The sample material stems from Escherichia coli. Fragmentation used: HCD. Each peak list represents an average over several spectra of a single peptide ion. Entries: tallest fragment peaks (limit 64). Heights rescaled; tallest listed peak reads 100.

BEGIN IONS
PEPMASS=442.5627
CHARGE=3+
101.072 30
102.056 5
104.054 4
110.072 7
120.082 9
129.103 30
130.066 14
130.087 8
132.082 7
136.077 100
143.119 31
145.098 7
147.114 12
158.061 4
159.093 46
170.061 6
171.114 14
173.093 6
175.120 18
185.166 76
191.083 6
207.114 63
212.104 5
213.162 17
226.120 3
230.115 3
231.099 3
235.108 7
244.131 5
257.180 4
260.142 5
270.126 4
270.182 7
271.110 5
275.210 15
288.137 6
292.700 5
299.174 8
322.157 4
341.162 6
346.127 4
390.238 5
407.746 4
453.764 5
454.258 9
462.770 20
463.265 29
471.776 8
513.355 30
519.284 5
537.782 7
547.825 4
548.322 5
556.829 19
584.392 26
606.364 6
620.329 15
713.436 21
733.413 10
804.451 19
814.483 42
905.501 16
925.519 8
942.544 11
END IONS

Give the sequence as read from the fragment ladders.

Precursor m/z 442.5627 at 3+ works out to 1324.666 Da neutral mass.

The y ladder begins at 19.018 (water plus a proton) and is read from the C-terminus:
y1 147.114: +128.096 = K
y2 275.210: +128.096 = K
y3 390.238: +115.028 = D
y4 519.284: +129.046 = E
y5 620.329: +101.045 = T
y6 733.413: +113.084 = L/I
y7 804.451: +71.038 = A
y8 905.501: +101.050 = T
Beyond the last y ion, up to the whole peptide (MH+): 420.17 = a gap, not read here

Combined: (420.17 Da)TALTEDKK. These steps give only the mass of each gap. Leu and Ile weigh the same, so both are written L.

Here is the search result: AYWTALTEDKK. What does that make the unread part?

420.17: AYW, 420.180 by calculation
Total: 1324.666 Da calculated, 1324.666 Da from the precursor.

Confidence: very high
Labelled peaks: y1 +K (147.114), y2 +K (275.210), y3 +D (390.238), y4 +E (519.284), y4^2+ (260.142), y5 +T (620.329), y6 +L (733.413), y7 +A (804.451), y8 +T (905.501), b2 +AY (235.108), y1-H2O (129.103), y1-NH3 (130.087), y9-NH3^2+ (537.782), a2 (207.114), TED internal (346.127), immonium E (102.056), immonium Y (136.077), immonium W (159.093)